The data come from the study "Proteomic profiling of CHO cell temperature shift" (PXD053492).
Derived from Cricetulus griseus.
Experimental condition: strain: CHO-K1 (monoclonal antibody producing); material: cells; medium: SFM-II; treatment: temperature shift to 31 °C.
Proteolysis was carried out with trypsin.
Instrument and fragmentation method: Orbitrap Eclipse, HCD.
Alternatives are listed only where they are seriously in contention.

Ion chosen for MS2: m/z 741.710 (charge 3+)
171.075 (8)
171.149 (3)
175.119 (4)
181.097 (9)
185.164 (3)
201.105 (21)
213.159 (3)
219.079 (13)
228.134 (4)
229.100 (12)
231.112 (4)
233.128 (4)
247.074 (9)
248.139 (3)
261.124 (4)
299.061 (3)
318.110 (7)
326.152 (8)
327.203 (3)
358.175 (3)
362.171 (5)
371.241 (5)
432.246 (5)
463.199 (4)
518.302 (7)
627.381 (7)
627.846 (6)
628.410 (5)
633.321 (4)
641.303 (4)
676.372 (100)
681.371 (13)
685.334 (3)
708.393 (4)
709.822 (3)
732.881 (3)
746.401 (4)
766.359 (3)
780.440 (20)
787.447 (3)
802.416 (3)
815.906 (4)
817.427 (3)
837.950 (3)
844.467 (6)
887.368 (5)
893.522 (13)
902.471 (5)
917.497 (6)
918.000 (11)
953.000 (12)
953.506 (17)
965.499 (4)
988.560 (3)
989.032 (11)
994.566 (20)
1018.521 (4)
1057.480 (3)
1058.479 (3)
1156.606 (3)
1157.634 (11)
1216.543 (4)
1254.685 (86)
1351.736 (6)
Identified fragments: 432.246 = y4, 633.321 = y6 +SN, 746.401 = y7 +L, 817.427 = y8 +A, 844.467 = y15++, 918.000 = y16++ +F, 953.506 = y17++ +A, 989.032 = y18++ +A, 247.074 = b2 +DM, 318.110 = b3 +A, 219.079 = a2
Shortlist: {"DMAAFN[+0.9840]ERPIIFALSNPTSK": "doubtful"}
Neutral mass: 2222.108 Da